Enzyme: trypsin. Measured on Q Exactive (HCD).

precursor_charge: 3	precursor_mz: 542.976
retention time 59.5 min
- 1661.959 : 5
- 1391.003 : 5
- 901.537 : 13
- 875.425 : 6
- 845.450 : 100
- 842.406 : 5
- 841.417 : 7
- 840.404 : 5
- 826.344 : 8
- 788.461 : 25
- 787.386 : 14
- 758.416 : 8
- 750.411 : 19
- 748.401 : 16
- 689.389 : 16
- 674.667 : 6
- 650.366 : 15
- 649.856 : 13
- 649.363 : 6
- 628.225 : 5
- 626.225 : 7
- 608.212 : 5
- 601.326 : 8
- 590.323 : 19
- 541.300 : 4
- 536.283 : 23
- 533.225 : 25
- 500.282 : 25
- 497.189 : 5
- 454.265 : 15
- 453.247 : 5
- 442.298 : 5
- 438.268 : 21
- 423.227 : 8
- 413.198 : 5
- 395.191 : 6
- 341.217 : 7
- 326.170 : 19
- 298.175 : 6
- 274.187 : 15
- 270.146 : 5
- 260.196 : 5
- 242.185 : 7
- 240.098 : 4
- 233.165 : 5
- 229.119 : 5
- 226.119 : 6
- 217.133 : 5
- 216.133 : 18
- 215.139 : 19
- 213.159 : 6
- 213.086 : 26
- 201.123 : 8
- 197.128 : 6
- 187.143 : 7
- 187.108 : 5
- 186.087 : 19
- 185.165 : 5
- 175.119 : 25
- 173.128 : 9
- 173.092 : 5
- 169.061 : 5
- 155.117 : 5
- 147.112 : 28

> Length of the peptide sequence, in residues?
Residues: 14.

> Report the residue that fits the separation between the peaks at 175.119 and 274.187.
Difference 99.068, in line with valine (V) (residue mass 99.068).

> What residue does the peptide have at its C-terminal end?
Residue: arginine (R).

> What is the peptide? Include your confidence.
1. LSKPDLKPFTPEVR (prob. 99%)

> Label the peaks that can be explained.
{"173.128": "a2", "175.119": "y1", "201.123": "b2", "274.187": "y2", "326.170": "internal PDL", "423.227": "y7 2+", "454.265": "internal KPDL", "500.282": "y4", "541.300": "b5", "601.326": "y5", "649.856": "y11 2+", "748.401": "y6", "845.450": "y7"}

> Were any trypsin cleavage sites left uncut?
None present.

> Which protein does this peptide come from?
Microtubule-associated protein 1A (Map1a, P34926), residues 459 to 472; the same sequence is also encoded elsewhere (other genes: 2).